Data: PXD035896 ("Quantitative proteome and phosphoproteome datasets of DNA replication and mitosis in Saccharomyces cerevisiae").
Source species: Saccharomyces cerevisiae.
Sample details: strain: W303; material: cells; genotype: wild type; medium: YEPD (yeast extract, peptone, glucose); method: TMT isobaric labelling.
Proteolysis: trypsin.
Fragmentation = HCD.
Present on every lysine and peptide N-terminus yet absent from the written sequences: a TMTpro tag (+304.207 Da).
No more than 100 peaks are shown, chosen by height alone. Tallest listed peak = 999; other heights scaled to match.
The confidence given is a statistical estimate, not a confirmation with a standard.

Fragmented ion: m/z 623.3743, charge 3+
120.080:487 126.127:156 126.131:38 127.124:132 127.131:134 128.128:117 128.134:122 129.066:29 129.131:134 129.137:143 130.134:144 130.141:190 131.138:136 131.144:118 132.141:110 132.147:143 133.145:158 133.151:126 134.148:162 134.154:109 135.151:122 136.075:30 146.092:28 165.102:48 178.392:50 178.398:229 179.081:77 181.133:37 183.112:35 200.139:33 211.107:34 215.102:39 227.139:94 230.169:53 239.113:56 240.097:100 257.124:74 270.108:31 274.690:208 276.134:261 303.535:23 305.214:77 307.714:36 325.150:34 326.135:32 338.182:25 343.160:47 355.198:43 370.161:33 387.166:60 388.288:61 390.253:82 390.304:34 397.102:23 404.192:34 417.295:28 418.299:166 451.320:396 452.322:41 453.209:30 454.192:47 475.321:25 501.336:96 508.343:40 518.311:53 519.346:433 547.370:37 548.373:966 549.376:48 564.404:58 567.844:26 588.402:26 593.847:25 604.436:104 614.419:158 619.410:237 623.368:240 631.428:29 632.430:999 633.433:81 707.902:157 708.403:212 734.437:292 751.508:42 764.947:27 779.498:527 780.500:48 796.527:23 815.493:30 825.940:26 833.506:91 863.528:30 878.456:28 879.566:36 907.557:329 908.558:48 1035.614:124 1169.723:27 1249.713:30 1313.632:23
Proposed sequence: LTIFQQVDAPK (99%)
Calculated monoisotopic mass: 1867.1064 Da | Mass error: -2.9 ppm | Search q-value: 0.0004 | Taxon: Saccharomyces cerevisiae | Precursor neutral mass: 1867.101 Da
Annotation: 632.430 b3, 548.373 y2, 779.498 b4, 120.080 imm. F, 519.346 b2, 451.320 y1, 907.557 b5, 734.437 y4, 276.134 int FQ, 619.410 y3, 274.690 y2++, 130.141 reporter ion, 418.299 b1, 134.148 reporter ion, 614.419 b3-H2O, 133.145 reporter ion, 126.127 reporter ion, 130.134 reporter ion, 132.147 reporter ion, 129.137 reporter ion, 131.138 reporter ion, 129.131 reporter ion, 127.131 reporter ion, 127.124 reporter ion, 133.151 reporter ion, 1035.614 b6, 128.134 reporter ion, 135.151 reporter ion, 131.144 reporter ion, 128.128 reporter ion, 132.141 reporter ion, 134.154 reporter ion, 604.436 a3, 501.336 b2-H2O, 833.506 y5, 633.433 b3 iso1, 305.214 whole tag, 257.124 int QQ, 908.558 b5 iso1, 780.500 b4 iso1, 549.376 y2 iso1, 343.160 int QVD, 751.508 a4, 452.322 y1 iso1, 215.102 int VD, 126.131 reporter ion, 879.566 a5, 390.304 a1, 404.192 int FQQ, 1249.713 b8, 815.493 y5-H2O